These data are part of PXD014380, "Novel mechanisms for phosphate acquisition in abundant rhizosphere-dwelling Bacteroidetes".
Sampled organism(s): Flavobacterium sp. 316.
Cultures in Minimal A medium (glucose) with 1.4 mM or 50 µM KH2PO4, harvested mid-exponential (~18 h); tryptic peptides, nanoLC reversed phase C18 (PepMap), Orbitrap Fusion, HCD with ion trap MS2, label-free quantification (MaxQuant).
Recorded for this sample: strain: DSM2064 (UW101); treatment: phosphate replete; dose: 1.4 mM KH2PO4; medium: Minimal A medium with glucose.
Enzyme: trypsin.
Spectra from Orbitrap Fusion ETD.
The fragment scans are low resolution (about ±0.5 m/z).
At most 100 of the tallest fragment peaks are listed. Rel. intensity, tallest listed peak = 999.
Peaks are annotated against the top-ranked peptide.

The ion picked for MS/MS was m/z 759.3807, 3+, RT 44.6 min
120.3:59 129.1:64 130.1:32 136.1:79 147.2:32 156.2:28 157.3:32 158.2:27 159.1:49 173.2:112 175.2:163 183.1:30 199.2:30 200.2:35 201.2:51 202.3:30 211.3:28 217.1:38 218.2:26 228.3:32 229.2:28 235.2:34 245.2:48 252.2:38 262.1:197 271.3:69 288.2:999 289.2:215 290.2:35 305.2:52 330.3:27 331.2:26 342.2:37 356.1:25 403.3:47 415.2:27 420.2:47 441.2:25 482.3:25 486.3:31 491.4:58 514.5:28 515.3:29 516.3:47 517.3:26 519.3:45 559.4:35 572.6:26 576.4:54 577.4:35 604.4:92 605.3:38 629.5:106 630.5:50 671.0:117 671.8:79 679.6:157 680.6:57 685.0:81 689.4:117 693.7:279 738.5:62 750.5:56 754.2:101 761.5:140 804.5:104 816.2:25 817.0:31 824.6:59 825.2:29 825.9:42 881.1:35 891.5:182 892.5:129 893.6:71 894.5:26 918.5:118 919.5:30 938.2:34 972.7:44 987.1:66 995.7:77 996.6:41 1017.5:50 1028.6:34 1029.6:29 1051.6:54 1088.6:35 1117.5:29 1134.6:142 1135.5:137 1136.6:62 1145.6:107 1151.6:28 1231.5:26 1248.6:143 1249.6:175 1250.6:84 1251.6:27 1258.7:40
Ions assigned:
175.2 → y1
288.2 → y2
403.3 → y3
516.3 → y4
629.5 → y5
891.5 → y7
1028.6 → y8
679.6 → y11++
491.4 → b4
604.4 → b5
804.5 → b7
918.5 → b9
1134.6 → b11
1248.6 → b12
693.7 → b13++
271.3 → y2-NH3
671.0 → y11-H2O++
129.1 → a1
689.4 → a6
136.1 → imm Y
605.3 → b5 isotope
630.5 → y5 isotope
892.5 → y7 isotope
919.5 → b9 isotope
Candidate sequences:
1) RGYNIISGGTDNHMMLIDLR - 99%
Mods: none
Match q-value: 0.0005
Precursor neutral mass: 2275.120 Da
Order not fixed by the main ion series: R1-N4, I6-S7, T10-D11